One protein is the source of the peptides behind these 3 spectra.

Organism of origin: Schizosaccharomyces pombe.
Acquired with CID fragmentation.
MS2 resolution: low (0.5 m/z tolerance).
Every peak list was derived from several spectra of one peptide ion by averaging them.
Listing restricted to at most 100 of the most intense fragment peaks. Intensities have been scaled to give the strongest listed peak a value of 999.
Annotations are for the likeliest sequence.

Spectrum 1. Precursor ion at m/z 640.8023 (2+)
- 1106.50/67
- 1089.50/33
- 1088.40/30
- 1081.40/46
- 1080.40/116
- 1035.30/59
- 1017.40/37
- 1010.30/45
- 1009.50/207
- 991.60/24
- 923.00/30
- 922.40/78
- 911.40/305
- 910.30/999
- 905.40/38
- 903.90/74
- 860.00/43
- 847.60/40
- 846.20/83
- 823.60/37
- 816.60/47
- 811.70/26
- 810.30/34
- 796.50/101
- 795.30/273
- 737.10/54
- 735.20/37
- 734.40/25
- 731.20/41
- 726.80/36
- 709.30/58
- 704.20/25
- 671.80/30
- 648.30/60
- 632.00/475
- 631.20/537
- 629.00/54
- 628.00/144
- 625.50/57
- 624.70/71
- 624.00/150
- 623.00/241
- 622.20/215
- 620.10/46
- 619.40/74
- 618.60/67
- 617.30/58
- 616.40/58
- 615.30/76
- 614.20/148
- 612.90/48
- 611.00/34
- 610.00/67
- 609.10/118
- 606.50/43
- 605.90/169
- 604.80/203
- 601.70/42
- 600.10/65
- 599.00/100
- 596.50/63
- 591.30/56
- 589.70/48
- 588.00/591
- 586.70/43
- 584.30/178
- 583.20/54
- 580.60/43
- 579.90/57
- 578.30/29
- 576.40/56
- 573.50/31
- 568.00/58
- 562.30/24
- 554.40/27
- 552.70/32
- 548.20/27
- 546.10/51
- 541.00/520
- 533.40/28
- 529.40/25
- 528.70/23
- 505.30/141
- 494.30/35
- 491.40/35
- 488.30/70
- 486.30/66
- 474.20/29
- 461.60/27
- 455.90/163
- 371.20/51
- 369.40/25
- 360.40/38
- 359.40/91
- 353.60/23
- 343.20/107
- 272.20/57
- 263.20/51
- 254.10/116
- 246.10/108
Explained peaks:
246.10 → y(2) +AR
488.30 → y(4) +EL
648.30 → y(5) +C(+57.02)
795.30 → y(6) +M(+15.99)
910.30 → y(7) +D
455.90 → y(7)++
1009.50 → y(8) +V
505.30 → y(8)++
1080.40 → y(9) +A
541.00 → y(9)++
584.30 → y(10)++ +S
272.20 → b(3) +LSA
371.20 → b(4) +V
486.30 → b(5) +D
922.40 → b(8) +M(+15.99)C(+57.02)E
1106.50 → b(10) +LA
254.10 → b(3)-H2O
1017.40 → b(9)-H2O
1088.40 → b(10)-H2O
343.20 → a(4)
911.40 → y(7) isotope
1081.40 → y(9) isotope
Candidate sequences:
#1 LSAVDM(+15.99)C(+57.02)ELAR - almost certain, 99%

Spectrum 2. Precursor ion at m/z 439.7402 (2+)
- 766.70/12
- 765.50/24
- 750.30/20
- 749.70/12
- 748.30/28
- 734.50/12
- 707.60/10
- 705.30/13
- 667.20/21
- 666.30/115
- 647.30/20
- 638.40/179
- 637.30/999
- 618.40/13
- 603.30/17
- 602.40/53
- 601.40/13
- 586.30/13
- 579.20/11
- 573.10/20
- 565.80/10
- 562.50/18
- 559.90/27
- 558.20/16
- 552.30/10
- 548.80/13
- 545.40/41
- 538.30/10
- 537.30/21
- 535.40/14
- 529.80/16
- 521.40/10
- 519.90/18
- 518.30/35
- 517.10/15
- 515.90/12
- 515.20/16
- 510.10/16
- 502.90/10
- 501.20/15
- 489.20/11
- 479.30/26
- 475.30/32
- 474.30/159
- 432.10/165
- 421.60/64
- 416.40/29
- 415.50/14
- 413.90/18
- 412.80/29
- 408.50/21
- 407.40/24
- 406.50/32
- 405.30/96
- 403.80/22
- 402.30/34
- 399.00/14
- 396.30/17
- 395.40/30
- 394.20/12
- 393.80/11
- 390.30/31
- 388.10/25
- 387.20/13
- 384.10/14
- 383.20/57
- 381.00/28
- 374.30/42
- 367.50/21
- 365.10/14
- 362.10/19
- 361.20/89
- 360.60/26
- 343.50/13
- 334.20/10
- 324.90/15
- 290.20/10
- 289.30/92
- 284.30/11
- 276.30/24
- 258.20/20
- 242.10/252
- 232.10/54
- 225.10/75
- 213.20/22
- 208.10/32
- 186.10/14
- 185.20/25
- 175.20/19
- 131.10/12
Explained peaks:
232.10 → y(2) +GR
361.20 → y(3) +E
474.30 → y(4) +L
637.30 → y(5) +Y
765.50 → y(6) +Q
383.20 → y(6)++
242.10 → b(2) +LQ
405.30 → b(3) +Y
518.30 → b(4) +L
647.30 → b(5) +E
225.10 → b(2)-NH3
388.10 → b(3)-NH3
362.10 → y(3) isotope
475.30 → y(4) isotope
638.40 → y(5) isotope
Candidate sequences:
#1 LQYLEGR - almost certain, 99%

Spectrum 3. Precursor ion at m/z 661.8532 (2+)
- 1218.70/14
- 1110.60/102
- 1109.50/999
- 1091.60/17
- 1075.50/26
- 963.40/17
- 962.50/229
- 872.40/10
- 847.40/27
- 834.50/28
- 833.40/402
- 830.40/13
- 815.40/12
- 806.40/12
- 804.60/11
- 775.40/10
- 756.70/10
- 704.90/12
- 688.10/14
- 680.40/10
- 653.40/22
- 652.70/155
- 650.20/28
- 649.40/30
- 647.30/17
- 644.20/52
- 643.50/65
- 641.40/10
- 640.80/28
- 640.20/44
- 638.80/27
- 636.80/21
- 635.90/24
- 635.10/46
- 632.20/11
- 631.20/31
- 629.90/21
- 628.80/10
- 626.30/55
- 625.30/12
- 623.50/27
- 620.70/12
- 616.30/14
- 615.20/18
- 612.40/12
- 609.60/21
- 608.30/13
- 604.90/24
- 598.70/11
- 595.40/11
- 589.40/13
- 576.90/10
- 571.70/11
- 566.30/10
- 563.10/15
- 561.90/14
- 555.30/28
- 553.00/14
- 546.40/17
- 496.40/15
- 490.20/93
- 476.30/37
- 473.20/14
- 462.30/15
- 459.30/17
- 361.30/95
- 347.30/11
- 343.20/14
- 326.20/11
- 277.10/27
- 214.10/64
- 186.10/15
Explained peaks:
476.30 → y(4)
833.40 → y(7) +PLF
962.50 → y(8) +E
1109.50 → y(9) +F
555.30 → y(9)++
604.90 → y(10)++ +V
214.10 → b(2) +NV
361.30 → b(3) +F
490.20 → b(4) +E
847.40 → b(7) +PLF
1075.50 → b(9) +EV
652.70 → p-H2O++
834.50 → y(7) isotope
963.40 → y(8) isotope
1110.60 → y(9) isotope
Candidate sequences:
#1 NVFEPLFEVTK - almost certain, 99%

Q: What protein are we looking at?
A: AMP deaminase (ada1, P50998).

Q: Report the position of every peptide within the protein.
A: LQYLEGR (280-286), NVFEPLFEVTK (497-507), LSAVDMCELAR (689-699).

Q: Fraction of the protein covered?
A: Of 831 residues, they cover 29 (3%).